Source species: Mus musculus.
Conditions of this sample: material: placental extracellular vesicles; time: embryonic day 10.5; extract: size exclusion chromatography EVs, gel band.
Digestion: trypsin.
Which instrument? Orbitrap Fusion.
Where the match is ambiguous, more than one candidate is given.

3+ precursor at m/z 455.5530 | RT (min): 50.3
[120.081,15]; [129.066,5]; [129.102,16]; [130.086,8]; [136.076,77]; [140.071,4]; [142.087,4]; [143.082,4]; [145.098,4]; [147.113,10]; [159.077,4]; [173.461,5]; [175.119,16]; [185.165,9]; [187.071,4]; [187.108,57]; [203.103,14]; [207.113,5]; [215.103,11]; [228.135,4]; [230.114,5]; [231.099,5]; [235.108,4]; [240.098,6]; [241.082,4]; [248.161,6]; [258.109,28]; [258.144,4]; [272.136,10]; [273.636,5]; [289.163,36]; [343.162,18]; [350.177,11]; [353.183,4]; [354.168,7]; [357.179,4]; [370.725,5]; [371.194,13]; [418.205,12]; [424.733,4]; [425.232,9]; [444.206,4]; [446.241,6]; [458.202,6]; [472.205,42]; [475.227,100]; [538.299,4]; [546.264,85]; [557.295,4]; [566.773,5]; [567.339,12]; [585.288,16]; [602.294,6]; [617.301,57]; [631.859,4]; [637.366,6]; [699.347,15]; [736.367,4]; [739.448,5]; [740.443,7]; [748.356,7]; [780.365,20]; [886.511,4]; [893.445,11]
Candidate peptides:
1) DVQELYAAGENR (confident)
Calculated mass: 1363.6368 Da; Source protein: Annexin A11 (Anxa11, P97384); Location: 358-369; Protein's organism: Mus musculus; Neutral mass: 1363.637 Da; Order not shown by the fragments: D1-V2
Peak annotations: 129.066 [internal AG], 136.076 [immonium Y], 143.082 [internal AA], 159.077 [internal GE-CO], 175.119 [y1+], 187.071 [internal GE], 187.108 [a2+], 207.113 [internal YA-CO], 215.103 [b2+], 228.135 [internal VQ], 230.114 [internal QE-CO], 235.108 [internal YA], 240.098 [internal QE-H2O], 258.109 [internal QE], 272.136 [y2-NH3+], 273.636 [y5++], 289.163 [y2+], 343.162 [b3+], 353.183 [internal QEL-H2O], 357.179 [internal VQE], 371.194 [internal QEL], 418.205 [y3+], 444.206 [a4+], 458.202 [y4-NH3+], 472.205 [b4+], 475.227 [y4+], 546.264 [y5+], 557.295 [a5+], 566.773 [y10-H2O++], 585.288 [b5+], 617.301 [y6+], 748.356 [b6+], 780.365 [y7+], 893.445 [y8+]